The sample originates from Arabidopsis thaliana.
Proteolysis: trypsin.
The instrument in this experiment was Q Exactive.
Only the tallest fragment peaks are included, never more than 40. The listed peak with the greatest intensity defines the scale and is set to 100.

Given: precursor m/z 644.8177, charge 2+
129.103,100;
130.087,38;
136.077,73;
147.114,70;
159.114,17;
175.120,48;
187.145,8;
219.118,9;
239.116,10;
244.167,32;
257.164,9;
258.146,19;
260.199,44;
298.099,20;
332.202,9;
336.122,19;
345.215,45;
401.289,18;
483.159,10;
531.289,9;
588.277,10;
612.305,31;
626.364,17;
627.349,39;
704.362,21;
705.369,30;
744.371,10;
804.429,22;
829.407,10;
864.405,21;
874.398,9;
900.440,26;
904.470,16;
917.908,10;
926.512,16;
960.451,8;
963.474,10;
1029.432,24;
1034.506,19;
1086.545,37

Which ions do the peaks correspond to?
129.103 y1-H2O+; 130.087 y1-NH3+; 147.114 y1+; 187.145 a2+; 260.199 y2+; 588.277 y10++; 744.371 y6+; 960.451 y8+; 1029.432 b9+

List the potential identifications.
{"ITNSEHMTDLK": "99%"}

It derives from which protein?
Chalcone synthase (CHS, P13114), residues 48 to 58 (not unique: other genes encoding it, 2).

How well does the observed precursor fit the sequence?
The calculated m/z is 644.8137, so the error is +6.2 ppm.

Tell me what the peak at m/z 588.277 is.
The peak at m/z 588.277 comes from y10++, that is, the last 10 residues (TNSEHMTDLK), charge 2+.